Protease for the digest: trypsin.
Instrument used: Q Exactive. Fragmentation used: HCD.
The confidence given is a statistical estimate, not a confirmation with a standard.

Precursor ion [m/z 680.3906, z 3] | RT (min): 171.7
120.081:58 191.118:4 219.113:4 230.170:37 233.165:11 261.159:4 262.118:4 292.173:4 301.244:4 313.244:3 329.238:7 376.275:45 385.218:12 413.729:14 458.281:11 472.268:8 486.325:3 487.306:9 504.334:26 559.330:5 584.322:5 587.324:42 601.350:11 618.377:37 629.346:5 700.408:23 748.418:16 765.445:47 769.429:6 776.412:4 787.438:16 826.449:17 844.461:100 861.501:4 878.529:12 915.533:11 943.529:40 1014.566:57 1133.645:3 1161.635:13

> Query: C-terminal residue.
K, lysine.

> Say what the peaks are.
[(376.275, "y1"), (504.334, "y2"), (618.377, "y3"), (765.445, "y4"), (878.529, "y5"), (329.238, "b1"), (458.281, "b2"), (587.324, "b3"), (700.408, "b4"), (787.438, "b5"), (844.461, "b6"), (943.529, "b7"), (1014.566, "b8"), (1161.635, "b9"), (486.325, "y2-H2O"), (487.306, "y2-NH3"), (601.350, "y3-NH3"), (748.418, "y4-NH3"), (861.501, "y5-NH3"), (769.429, "b5-H2O"), (826.449, "b6-H2O"), (301.244, "a1"), (559.330, "a3"), (915.533, "a7"), (1133.645, "a9"), (191.118, "internal-AF-CO"), (219.113, "internal-AF"), (233.165, "internal-FI-CO"), (261.159, "internal-FI"), (262.118, "internal-FN"), (120.081, "immonium F"), (230.170, "intact tag")]

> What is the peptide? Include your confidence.
[TMT6plex]-VEEISGVAFIFNQK[TMT6plex]
Certainty: 99%
Alternative assignments: none

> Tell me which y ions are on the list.
y1, y2, y3, y4 and y5.